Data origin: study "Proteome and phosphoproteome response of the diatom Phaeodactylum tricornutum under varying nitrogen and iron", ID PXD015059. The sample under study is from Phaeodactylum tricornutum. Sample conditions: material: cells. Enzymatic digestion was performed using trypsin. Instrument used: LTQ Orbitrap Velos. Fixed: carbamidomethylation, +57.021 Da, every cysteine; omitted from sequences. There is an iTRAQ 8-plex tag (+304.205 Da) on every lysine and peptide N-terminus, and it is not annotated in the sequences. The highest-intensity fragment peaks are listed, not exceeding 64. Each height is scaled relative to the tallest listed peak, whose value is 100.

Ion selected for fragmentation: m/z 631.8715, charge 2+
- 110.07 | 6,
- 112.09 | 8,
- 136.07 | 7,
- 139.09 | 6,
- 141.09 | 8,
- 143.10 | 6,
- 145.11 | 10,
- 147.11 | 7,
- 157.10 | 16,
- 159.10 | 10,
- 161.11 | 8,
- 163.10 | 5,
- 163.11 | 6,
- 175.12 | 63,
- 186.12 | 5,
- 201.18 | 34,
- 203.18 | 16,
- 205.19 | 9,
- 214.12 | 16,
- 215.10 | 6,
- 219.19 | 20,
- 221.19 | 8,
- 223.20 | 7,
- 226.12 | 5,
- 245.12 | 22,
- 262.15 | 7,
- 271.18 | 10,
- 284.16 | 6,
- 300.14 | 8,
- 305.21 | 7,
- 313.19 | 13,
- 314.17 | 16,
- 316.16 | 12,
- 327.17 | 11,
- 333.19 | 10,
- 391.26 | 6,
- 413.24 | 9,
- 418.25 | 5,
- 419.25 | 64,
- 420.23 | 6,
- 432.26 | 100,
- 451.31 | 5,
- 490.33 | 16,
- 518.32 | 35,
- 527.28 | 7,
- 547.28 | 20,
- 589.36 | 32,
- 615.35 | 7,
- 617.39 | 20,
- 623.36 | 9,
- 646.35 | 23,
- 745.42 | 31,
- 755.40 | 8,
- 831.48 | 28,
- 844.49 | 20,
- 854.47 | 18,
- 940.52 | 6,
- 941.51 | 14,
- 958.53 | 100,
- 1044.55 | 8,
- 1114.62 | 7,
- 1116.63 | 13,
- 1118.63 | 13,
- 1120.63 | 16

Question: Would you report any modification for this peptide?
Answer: No modifications to list.

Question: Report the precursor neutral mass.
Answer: 1261.728 Da, the result of (m/z minus 1.00728) times 2.

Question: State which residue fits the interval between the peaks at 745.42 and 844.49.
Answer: The distance between the peaks is 99.07, which fits the residue mass of valine (V), 99.07.

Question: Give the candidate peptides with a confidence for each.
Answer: NVVVDVASR, 99%

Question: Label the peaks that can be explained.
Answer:
- 112.09: immonium R-NH3
- 175.12: y1
- 215.10: internal VD
- 245.12: y2-NH3
- 262.15: y2
- 305.21: intact tag
- 314.17: internal VVD
- 316.16: y3-NH3
- 333.19: y3
- 391.26: a1
- 413.24: internal VVVD
- 419.25: b1
- 432.26: y4
- 490.33: a2
- 518.32: b2
- 547.28: y5
- 617.39: b3
- 623.36: precursor-NH3 2+
- 646.35: y6
- 745.42: y7
- 831.48: b5
- 844.49: y8

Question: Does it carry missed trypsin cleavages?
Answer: No, none.

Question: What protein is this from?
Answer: Uncharacterized protein (PHATRDRAFT_42871, B7FPV0), residues 188 to 196.

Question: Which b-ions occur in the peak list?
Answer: b1, b2, b3 and b5.

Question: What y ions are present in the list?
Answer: y1, y2, y3, y4, y5, y6, y7 and y8.